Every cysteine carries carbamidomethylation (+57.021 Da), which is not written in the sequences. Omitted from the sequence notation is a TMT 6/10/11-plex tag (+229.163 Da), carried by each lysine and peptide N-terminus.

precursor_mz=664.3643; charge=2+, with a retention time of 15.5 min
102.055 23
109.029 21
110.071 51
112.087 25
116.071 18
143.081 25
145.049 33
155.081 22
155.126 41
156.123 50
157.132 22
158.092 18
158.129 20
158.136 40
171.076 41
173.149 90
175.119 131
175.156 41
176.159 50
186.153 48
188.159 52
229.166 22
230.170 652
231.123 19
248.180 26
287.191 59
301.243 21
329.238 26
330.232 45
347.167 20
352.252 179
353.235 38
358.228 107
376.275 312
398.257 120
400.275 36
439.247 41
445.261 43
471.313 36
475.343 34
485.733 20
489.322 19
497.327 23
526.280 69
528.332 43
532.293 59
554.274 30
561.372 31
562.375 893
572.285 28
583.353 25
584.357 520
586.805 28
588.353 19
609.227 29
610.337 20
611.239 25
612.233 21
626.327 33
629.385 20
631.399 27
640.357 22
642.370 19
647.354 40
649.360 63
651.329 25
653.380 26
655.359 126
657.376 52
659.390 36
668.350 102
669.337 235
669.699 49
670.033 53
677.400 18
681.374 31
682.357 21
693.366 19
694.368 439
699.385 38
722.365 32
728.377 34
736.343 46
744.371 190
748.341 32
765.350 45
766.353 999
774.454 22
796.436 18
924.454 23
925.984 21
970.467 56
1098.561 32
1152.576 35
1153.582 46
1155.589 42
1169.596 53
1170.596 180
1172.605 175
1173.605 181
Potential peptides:
- QSSPDSVK with a sodium ion in place of a proton (+21.982 Da); the site is not settled, 0.90
Source protein: Collagen alpha-3(VI) chain (COL6A3, P12111)
Protein's organism: Homo sapiens
Observed mass: 1326.714 Da
Peak identities:
ion	m/z
b5	766.353
y3	562.375
tag ion	230.170
y1	376.275
prec-H2O++	655.359
b1	358.228
b3	532.293
a1	330.232
b2	445.261
y4	699.385
y2	475.343
b5-H2O	748.341
y4-H2O	681.374
y4-NH3	682.357
y5	796.436

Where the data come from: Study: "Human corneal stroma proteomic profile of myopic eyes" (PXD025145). Source species: Homo sapiens. Conditions of this sample: run type: fraction series; material: corneal stroma tissue (surgical lenticule); clinical group: myopia; tmt channels: low myopia (3 pools) and high myopia (3 pools); fraction: fraction 5. The protease here was trypsin. Fragmentation was carried out by HCD, with Q Exactive as the instrument.